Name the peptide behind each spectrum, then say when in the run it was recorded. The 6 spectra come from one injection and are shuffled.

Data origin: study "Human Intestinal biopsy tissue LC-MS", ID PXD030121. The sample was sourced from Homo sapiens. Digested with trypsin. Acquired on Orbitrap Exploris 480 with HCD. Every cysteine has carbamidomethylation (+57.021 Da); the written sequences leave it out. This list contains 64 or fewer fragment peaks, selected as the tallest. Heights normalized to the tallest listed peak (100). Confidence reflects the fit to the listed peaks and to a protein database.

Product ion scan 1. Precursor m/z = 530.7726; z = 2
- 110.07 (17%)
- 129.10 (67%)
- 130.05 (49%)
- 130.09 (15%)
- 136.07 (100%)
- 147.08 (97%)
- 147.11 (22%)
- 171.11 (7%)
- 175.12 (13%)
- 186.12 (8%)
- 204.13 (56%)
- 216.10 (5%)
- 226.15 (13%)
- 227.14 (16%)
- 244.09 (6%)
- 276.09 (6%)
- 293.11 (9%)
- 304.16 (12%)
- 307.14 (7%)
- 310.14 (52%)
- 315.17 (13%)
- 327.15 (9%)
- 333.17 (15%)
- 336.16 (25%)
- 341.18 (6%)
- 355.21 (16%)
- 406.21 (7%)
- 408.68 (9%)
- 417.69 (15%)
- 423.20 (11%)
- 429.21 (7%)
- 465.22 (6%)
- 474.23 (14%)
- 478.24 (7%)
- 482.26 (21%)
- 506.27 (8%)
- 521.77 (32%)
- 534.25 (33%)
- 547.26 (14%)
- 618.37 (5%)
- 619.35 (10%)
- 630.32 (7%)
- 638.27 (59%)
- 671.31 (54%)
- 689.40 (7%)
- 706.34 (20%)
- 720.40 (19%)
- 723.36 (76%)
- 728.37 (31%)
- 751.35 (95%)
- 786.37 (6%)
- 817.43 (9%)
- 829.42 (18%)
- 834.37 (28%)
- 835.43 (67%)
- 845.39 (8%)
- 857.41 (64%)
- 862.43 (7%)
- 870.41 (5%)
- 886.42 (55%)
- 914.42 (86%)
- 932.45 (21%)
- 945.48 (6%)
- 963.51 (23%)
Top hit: PTRPFEEGK, 99%
What each peak is:
129.10 y1-H2O
130.09 y1-NH3
147.11 y1
171.11 a2
186.12 y2-H2O
204.13 y2
315.17 y3-H2O
333.17 y3
355.21 b3
429.21 b7²⁺
521.77 prec-H2O²⁺
706.34 y6
728.37 b6
829.42 a7
857.41 b7
862.43 y7
Elution time: 16.5 minutes

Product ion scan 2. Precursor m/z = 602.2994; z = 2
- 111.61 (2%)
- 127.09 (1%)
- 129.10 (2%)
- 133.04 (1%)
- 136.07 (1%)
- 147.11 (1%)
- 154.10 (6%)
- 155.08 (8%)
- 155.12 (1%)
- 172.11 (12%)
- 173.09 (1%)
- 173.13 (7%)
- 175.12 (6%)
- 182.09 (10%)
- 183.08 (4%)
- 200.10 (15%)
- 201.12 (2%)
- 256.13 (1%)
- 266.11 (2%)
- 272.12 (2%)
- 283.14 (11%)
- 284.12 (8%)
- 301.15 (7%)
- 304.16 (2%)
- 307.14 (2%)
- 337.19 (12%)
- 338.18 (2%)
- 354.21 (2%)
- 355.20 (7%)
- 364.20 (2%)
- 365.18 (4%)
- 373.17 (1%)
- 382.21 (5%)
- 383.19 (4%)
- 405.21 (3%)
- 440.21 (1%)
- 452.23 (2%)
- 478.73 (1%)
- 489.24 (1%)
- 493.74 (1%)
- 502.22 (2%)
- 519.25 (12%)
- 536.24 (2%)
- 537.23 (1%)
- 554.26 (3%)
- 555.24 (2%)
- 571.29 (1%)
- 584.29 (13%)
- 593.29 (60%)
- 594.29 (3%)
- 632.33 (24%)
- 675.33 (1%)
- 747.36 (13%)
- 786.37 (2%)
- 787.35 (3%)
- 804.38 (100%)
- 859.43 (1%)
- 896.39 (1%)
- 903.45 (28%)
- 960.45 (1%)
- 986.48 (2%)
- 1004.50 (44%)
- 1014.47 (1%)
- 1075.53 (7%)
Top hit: QATVGDINTER, 99%
What each peak is:
155.08 internal AT-H2O
172.11 a2
173.09 internal AT
173.13 internal TV-CO
175.12 y1
182.09 b2-H2O
183.08 b2-NH3
200.10 b2
201.12 internal TV
272.12 internal VGD
283.14 b3-H2O
284.12 b3-NH3
301.15 b3
304.16 y2
365.18 y6-H2O²⁺
373.17 internal TVGD
382.21 b4-H2O
383.19 b4-NH3
405.21 y3
440.21 b5-NH3
452.23 y8²⁺
493.74 y9-H2O²⁺
502.22 y4-NH3
519.25 y4
554.26 b6-H2O
555.24 b6-NH3
593.29 prec-H2O²⁺
632.33 y5
747.36 y6
786.37 y7-H2O
787.35 y7-NH3
804.38 y7
903.45 y8
986.48 y9-H2O
1004.50 y9
1075.53 y10
Elution time: 13.4 minutes

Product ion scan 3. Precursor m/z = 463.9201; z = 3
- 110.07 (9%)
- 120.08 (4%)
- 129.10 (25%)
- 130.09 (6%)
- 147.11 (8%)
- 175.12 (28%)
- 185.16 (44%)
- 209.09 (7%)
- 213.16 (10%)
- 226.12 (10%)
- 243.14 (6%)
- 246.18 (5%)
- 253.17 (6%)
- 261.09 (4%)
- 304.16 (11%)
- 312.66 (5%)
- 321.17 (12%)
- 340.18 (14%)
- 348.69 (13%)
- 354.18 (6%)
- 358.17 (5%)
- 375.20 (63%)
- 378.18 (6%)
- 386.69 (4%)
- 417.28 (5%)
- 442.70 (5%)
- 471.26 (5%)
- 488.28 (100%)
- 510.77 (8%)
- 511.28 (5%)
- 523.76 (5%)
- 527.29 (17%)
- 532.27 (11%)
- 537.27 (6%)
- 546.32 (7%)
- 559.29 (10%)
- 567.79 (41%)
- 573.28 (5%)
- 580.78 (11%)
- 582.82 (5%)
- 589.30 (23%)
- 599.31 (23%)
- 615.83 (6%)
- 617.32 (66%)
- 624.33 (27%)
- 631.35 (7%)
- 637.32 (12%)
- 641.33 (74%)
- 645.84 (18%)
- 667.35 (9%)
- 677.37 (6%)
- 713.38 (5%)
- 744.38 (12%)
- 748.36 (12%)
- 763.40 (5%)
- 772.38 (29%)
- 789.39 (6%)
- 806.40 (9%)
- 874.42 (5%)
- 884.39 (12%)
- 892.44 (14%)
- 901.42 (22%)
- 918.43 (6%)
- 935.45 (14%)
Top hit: VLNKEEMEK[Carbamyl]VK, 90%
What each peak is:
129.10 y1-H2O
130.09 y1-NH3
147.11 y1
185.16 a2
213.16 b2
246.18 y2
417.28 y3
523.76 y8-NH3²⁺
532.27 y8²⁺
546.32 y4
580.78 y9-NH3²⁺
589.30 y9²⁺
637.32 y10-NH3²⁺
645.84 y10²⁺
677.37 y5
713.38 b6
806.40 y6
918.43 y7-NH3
935.45 y7
Elution time: 14.5 minutes

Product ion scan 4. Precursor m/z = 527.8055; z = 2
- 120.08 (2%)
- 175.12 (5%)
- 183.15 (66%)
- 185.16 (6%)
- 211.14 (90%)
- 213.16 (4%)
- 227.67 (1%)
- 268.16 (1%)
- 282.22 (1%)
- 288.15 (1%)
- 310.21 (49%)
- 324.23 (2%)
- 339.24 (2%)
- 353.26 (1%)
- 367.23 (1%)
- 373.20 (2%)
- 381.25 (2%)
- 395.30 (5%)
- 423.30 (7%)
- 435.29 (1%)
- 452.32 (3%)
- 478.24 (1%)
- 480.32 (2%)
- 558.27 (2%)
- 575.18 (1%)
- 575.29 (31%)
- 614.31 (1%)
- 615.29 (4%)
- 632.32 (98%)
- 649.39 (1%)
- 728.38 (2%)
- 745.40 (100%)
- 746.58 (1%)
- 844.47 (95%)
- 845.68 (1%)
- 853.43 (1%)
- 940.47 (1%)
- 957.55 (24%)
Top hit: PLVLGPTAMR, 99%
What each peak is:
175.12 y1
183.15 a2
185.16 internal LV-CO
211.14 b2
213.16 internal LV
268.16 internal LGP
282.22 a3
288.15 y5²⁺
310.21 b3
367.23 internal VLGP
373.20 y7²⁺
395.30 a4
423.30 b4
452.32 a5
478.24 y4
480.32 b5
558.27 y5-NH3
575.29 y5
614.31 y6-H2O
615.29 y6-NH3
632.32 y6
728.38 y7-NH3
745.40 y7
844.47 y8
957.55 y9
Elution time: 79.1 minutes

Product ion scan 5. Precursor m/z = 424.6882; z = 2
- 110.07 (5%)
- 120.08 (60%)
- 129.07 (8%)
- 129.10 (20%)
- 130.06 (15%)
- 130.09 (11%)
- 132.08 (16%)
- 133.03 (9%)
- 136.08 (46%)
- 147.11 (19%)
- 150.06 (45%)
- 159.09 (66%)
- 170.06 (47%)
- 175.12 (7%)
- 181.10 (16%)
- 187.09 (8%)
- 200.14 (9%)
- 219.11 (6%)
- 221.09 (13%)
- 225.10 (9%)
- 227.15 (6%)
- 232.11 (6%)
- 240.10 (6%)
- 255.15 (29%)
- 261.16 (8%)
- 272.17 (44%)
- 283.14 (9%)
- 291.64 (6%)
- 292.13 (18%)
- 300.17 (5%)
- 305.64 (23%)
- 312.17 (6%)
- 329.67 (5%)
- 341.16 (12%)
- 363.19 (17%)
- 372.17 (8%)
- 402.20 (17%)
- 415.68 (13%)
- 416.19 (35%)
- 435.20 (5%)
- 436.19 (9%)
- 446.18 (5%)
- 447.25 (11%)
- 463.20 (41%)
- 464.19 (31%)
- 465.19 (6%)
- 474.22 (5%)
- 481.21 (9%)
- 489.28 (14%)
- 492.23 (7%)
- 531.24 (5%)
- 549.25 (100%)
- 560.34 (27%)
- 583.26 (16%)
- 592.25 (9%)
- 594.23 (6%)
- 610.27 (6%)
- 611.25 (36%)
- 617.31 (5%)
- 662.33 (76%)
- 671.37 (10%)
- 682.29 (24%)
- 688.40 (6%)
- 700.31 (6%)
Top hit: QQSHFAM, 95%
What each peak is:
110.07 immonium H
120.08 immonium F
150.06 y1
221.09 y2
232.11 b4-H2O²⁺
240.10 b2-NH3
305.64 b5-H2O²⁺
341.16 b6-H2O²⁺
372.17 internal SHF
415.68 prec-H2O²⁺
463.20 b4-H2O
464.19 b4-NH3
481.21 b4
592.25 y5
610.27 b5-H2O
611.25 b5-NH3
682.29 b6-NH3
Elution time: 15.6 minutes

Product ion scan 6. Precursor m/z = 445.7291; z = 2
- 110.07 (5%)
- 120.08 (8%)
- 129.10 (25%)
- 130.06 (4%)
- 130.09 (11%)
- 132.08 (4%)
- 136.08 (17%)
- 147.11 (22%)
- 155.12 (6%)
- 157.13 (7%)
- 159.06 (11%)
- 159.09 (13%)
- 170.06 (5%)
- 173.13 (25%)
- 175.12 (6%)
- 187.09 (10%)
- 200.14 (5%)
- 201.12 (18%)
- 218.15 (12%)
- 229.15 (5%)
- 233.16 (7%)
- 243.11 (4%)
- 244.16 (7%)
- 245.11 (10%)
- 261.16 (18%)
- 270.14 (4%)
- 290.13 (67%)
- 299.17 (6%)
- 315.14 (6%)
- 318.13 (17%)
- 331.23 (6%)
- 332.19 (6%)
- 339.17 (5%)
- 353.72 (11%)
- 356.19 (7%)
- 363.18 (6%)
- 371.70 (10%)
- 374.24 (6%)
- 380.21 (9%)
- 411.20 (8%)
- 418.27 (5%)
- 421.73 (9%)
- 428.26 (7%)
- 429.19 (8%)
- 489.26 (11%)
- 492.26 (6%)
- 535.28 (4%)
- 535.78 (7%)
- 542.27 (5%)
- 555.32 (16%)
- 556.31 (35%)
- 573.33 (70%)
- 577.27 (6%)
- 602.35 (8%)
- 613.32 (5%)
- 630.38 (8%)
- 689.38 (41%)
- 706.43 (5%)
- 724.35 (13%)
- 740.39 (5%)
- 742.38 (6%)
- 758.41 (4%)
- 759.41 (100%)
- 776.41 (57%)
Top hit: MWQNLAK, 98%
What each peak is:
129.10 y1-H2O
130.09 y1-NH3
147.11 y1
159.09 immonium W
200.14 y2-H2O
201.12 y2-NH3
218.15 y2
243.11 internal QN
290.13 a2
299.17 internal NLA
318.13 b2
331.23 y3
356.19 internal QNL
371.70 y6-NH3²⁺
380.21 y6²⁺
429.19 internal WQN
542.27 internal WQNL
556.31 y5-NH3
573.33 y5
742.38 y6-NH3
759.41 y6
Elution time: 23.4 minutes